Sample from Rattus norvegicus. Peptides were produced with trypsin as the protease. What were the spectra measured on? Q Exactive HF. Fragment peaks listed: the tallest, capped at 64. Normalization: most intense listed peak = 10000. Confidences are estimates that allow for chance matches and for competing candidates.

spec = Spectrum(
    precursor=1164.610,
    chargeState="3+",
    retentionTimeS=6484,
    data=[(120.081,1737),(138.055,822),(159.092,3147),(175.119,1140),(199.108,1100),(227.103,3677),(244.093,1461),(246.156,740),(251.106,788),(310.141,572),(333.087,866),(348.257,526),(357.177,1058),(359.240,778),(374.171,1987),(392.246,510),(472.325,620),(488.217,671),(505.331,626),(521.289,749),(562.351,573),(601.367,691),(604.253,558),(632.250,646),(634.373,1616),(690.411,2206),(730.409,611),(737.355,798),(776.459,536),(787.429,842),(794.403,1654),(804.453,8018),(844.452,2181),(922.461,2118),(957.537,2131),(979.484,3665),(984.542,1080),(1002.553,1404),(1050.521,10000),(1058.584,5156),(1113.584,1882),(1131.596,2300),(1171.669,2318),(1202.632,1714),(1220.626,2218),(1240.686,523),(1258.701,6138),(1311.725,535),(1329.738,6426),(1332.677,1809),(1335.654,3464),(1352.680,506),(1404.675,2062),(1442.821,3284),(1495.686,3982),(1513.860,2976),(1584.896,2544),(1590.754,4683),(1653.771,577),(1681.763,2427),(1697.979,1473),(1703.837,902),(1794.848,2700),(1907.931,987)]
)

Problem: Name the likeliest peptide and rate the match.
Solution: [TMTpro]-TDIC[Carbamidomethyl]QGALGDC[Carbamidomethyl]WLLAAIASLTLNEEILAR (firm, 99%)

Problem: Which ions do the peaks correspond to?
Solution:
mz,ion
1050.521,b7+
1329.738,y12+
1258.701,y11+
1058.584,y9+
1495.686,b11+
979.484,b6+
1335.654,b10+
1442.821,y13+
159.092,W immonium
1513.860,y14+
1794.848,b13+
1584.896,y15+
1681.763,b12+
1171.669,y10+
1220.626,b9+
844.452,y7+
957.537,y8+
922.461,b5+
794.403,b4+
634.373,b3+
1697.979,y16+
244.093,internal-NE
175.119,y1+
357.177,internal-LNE
1907.931,b14+
333.087,internal-GDC[Carbamidomethyl]
359.240,y3+
521.289,b2+
246.156,y2+
601.367,y5+
472.325,y4+
730.409,y6+
1653.771,a12+
1311.725,y12-H2O+
1240.686,y11-H2O+

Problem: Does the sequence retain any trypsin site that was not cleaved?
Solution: No, none.

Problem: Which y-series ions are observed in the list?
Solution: y1, y2, y3, y4, y5, y6, y7, y8, y9, y10, y11, y12, y13, y14, y15 and y16.

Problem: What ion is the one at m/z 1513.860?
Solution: The peak at m/z 1513.860 is the ion y14+, which here means the last 14 residues (AIASLTLNEEILAR), charge 1+.